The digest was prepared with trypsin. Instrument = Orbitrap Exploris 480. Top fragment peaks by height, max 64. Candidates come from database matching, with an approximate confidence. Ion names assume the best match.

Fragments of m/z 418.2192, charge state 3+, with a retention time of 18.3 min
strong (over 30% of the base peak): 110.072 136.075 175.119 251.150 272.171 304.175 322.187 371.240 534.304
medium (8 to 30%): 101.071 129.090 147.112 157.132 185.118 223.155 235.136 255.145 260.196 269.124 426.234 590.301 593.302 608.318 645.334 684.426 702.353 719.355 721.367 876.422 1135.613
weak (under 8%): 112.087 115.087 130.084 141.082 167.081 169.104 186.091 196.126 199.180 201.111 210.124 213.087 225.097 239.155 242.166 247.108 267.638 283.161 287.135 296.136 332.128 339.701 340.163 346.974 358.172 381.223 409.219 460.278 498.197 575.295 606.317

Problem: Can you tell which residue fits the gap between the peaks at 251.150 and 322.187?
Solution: The separation is 71.037, consistent with alanine (A) at residue mass 71.037.

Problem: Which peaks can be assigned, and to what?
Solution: 175.119: y1+ | 272.171: y2+ | 371.240: y3+ | 534.304: y4+ | 251.150: b2+ | 322.187: b3+ | 210.124: b4++ | 267.638: b5++ | 255.145: y2-NH3+ | 645.334: y5-NH3+ | 702.353: y6-NH3+ | 304.175: b3-H2O+ | 223.155: a2+ | 213.087: int PD | 101.071: imm Q | 110.072: imm H | 112.087: imm R-NH3 | 136.075: imm Y

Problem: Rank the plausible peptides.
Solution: HLAPDGQYVPR
Confidence: secure

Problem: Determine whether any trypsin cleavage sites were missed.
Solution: No, none.